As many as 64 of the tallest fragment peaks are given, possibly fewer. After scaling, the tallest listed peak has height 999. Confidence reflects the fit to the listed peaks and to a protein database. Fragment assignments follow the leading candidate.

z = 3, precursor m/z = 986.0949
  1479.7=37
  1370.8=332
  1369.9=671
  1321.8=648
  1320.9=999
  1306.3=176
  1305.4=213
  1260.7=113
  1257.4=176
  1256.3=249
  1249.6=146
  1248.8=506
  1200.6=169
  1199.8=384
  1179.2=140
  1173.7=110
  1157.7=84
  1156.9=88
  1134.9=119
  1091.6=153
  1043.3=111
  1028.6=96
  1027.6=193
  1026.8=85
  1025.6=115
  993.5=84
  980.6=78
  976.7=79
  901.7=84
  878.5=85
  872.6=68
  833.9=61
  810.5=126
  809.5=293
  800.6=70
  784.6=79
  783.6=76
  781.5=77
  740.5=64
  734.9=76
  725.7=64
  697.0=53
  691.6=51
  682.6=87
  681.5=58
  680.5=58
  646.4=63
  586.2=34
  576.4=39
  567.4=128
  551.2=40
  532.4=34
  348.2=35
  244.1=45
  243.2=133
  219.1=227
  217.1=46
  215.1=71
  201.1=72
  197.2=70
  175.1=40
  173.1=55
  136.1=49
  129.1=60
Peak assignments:
- y2 +IS, 219.1
- y3 +E, 348.2
- y9, 1027.6
- y10 +E, 1156.9
- b6, 646.4
- b7 +Y, 809.5
- b8 +S(ph), 976.7
- b9 +D, 1091.6
- b12^2+ +ASD, 682.6
- b13 +D, 1479.7
- b13^2+, 740.5
- b22^2+, 1248.8
- b23^2+ +L, 1305.4
- b24^2+ +E, 1369.9
- y19-H3PO4^2+, 1025.6
- b8-H3PO4, 878.5
- b9-H3PO4, 993.5
- b11-H3PO4^2+, 576.4
- b13-H3PO4^2+, 691.6
- b14-H3PO4^2+, 734.9
- b19-H3PO4^2+, 1043.3
- b21-H3PO4^2+, 1134.9
- b22-H3PO4^2+, 1199.8
- b23-H3PO4^2+, 1256.3
- b24-H3PO4^2+, 1320.9
- a2, 173.1
- a7, 781.5
- imm. Y, 136.1
- b7 isotope, 810.5
- y9 isotope, 1028.6
Top hit: LSSSDRYS(ph)DASDDSFSEPRIAELEIS
Confidence: 0.55
Not ruled out: LSS(ph)SDRYSDASDDSFSEPRIAELEIS (confidence 0.15); LS(ph)SSDRYSDASDDSFSEPRIAELEIS (confidence 0.15); LSSS(ph)DRYSDASDDSFSEPRIAELEIS (confidence 0.10)
From protein: CTP synthase 2 (CTPS2, Q9NRF8) | Protein positions: 561-586 | Species: Homo sapiens | Measured neutral mass: 2955.263 Da

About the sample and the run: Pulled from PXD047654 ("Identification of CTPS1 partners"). Sample from Homo sapiens. Recorded for this sample: strain: HEK293T; material: cells; extract: GFP-Trap immunoprecipitate, on-bead tryptic digest. Digest: trypsin. Acquired on Orbitrap Fusion with HCD. Expect fragment mass errors of up to 0.5 m/z.